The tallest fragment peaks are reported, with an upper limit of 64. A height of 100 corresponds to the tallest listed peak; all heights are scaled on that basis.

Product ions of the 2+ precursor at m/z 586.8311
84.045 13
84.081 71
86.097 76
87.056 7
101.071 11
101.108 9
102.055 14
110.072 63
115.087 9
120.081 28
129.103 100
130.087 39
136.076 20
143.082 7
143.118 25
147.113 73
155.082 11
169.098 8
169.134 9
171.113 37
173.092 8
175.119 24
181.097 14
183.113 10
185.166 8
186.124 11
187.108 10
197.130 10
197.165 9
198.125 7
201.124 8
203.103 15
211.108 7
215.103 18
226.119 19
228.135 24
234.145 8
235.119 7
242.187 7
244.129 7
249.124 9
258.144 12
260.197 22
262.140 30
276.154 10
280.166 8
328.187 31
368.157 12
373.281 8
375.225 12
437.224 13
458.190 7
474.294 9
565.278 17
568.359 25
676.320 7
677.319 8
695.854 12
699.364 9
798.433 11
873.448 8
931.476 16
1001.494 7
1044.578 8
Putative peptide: KIENDVVIDK 0.99
Molecular formula: C51H89N13O18 | Theoretical neutral mass: 1171.6449 Da | Error: +2.4 ppm | Cleavages seen: 5 of 9 | Precursor neutral mass: 1171.648 Da | Stretches of unproven order: K1-I2, E3-V6
Assignments: 147.11: y1+ | 262.14: y2+ | 375.23: y3+ | 474.29: y4+ | 931.48: y8+ | 242.19: b2+ | 699.36: b6+ | 798.43: b7+ | 129.10: y1-H2O+ | 130.09: y1-NH3+ | 244.13: y2-H2O+ | 101.11: a1+ | 328.19: int(VID) | 458.19: int(ENDV) | 84.05: Imm-E-H2O | 84.08: Imm-K-NH3 | 86.10: Imm-L/I | 87.06: Imm-N | 102.06: Imm-E

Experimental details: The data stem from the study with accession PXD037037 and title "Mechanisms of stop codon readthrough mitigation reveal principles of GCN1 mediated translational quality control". Species in the dataset: Caenorhabditis elegans and Homo sapiens. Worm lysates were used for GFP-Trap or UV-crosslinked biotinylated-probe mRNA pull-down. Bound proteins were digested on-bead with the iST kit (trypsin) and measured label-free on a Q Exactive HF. Digestion of the proteins employed trypsin. Fragmentation: HCD; instrument: Q Exactive HF.